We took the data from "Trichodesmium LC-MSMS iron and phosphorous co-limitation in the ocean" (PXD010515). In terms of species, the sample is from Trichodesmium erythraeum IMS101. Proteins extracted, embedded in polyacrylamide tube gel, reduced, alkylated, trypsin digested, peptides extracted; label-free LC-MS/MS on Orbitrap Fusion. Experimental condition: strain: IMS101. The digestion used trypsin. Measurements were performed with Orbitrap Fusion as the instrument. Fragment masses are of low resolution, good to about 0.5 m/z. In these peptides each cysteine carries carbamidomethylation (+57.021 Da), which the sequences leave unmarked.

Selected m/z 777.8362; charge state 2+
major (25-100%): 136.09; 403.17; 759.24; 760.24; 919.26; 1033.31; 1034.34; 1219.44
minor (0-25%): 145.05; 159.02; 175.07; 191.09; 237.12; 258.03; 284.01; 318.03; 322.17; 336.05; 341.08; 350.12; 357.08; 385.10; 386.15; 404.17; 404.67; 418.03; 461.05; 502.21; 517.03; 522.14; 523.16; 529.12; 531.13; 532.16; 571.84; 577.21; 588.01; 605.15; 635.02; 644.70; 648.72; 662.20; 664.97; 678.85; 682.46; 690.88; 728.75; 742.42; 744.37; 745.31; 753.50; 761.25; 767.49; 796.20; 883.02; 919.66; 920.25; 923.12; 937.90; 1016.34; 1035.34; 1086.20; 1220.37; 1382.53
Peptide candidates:
- ATYWNCPCVPMR (0.99)
PTMs: only the fixed ones | Formula: C67H99N19O18S3 | Calculated monoisotopic mass: 1553.6578 Da | Error: +0.1 ppm | Explained intensity: 66% | Backbone bonds with an ion: 9 of 11 | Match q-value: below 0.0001 | Source protein: Ferredoxin-thioredoxin reductase, catalytic chain (Tery_1567, Q115H7) | Protein positions: 74-85 | Protein's organism: Trichodesmium erythraeum | Neutral mass: 1553.658 Da | Order not fixed by the main ion series: A1-T2, P10-M11
Peak assignments: {"imm. Y": 136.09, "a2+": 145.05, "imm. W": 159.02, "y1+": 175.07, "b3-H2O+": 318.03, "b3+": 336.05, "y3-H2O+": 385.10, "y3-NH3+": 386.15, "y3+": 403.17, "y3+ isotope": 404.17, "y4+": 502.21, "y8++": 517.03, "b4+": 522.14, "y5+": 662.20, "y6+": 759.24, "y6+ isotope": 760.24, "b6+": 796.20, "y7+": 919.26, "y8-NH3+": 1016.34, "y8+": 1033.31, "y8+ isotope": 1034.34, "y9+": 1219.44, "y9+ isotope": 1220.37, "y10+": 1382.53}